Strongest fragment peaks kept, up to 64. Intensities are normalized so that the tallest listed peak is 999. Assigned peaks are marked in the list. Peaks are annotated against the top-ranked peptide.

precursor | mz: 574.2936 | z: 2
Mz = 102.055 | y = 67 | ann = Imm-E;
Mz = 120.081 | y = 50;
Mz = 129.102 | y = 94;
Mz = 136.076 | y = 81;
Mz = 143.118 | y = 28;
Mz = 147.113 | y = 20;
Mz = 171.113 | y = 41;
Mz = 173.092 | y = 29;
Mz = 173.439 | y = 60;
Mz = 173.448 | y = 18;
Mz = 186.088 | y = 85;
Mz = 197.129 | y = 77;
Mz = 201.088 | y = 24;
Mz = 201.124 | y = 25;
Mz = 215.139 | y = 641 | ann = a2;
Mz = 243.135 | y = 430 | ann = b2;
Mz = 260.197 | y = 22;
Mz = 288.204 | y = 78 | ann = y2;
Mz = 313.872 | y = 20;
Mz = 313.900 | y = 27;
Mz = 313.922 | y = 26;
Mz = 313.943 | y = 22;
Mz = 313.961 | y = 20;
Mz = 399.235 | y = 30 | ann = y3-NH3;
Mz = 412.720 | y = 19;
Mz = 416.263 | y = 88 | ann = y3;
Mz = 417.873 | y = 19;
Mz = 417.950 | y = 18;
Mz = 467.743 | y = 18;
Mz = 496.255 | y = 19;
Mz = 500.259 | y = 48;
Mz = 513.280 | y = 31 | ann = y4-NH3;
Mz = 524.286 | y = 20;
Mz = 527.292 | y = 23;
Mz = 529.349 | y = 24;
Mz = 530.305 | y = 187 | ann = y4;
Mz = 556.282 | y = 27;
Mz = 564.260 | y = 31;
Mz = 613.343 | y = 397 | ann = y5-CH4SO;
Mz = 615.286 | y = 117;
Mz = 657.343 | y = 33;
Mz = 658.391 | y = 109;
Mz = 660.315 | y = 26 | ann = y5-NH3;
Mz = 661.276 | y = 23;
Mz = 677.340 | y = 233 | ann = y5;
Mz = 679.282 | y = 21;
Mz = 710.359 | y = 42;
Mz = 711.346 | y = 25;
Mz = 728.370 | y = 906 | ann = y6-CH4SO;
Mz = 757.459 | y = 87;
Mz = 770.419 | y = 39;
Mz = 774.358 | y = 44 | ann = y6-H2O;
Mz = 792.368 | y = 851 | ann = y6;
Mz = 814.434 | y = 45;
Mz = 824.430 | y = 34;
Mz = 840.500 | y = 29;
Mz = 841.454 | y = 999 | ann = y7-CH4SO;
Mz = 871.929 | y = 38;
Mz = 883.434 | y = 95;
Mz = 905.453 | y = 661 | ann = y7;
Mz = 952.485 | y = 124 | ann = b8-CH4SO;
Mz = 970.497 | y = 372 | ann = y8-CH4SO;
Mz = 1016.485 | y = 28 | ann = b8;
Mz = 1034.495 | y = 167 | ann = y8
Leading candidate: LEIDM(ox)NQRI (99%)
Monoisotopic mass: 1146.5703 Da
Precursor error: +2.0 ppm
Intensity explained: 78%
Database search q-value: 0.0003
From protein: Ubiquitin carboxyl-terminal hydrolase 5 (USP5, P45974)
Precursor neutral mass: 1146.573 Da
Stretches of unproven order: none

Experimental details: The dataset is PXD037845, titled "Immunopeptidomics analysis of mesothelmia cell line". Organism: Homo sapiens. No protease was added before measurement. What were the spectra measured on? Orbitrap Fusion.